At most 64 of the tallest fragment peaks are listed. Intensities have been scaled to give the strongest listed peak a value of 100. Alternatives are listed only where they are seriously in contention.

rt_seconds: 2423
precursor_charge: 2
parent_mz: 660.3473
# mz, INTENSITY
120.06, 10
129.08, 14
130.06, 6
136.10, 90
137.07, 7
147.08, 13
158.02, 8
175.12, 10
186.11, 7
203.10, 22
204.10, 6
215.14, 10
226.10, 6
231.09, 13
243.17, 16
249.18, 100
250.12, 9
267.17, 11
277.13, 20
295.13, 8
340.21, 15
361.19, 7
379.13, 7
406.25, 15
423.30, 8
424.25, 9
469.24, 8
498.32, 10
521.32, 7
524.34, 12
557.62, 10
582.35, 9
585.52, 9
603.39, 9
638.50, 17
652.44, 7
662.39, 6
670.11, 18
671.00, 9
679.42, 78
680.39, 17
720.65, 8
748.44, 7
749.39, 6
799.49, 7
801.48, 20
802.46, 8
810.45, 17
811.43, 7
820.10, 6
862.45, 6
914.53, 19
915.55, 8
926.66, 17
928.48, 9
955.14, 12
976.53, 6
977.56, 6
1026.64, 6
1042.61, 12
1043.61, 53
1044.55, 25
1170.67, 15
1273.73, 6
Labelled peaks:
147.08: y1
423.30: y3
524.34: y4
638.50: y5
801.48: y6
914.53: y7
1043.61: y8
277.13: b2
406.25: b3
129.08: y1-H2O
243.17: y2-NH3
1026.64: y8-NH3
1042.61: b8-H2O
249.18: a2
802.46: y6 isotope
915.55: y7 isotope
1044.55: y8 isotope
Putative peptide: YIELYNTYIK
Confidence: 0.99
Chemical formula: C64H94N12O18; Theoretical neutral mass: 1318.6809 Da; Explained intensity: 38%; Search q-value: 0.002; Organism: Ruminiclostridium cellulolyticum; Precursor neutral mass: 1318.680 Da; Order taken from the database: Y1-I2, Y8-I9

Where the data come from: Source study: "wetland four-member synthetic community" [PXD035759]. Experimental condition: organism: Ruminiclostridium cellulolyticum + Desulfovibrio vulgaris + Methanospirillum hungatei + Methanosaeta concilii; strain: H10 + Hildenborough + JF-1 + GP6; material: cells (quad-culture cell pellet); medium: modified VM medium with 10 g/L cellulose. Enzymatic digestion was performed using trypsin. Instrument: LTQ Orbitrap Elite, HCD. Low-resolution MS/MS; allow 0.5 m/z on fragment masses.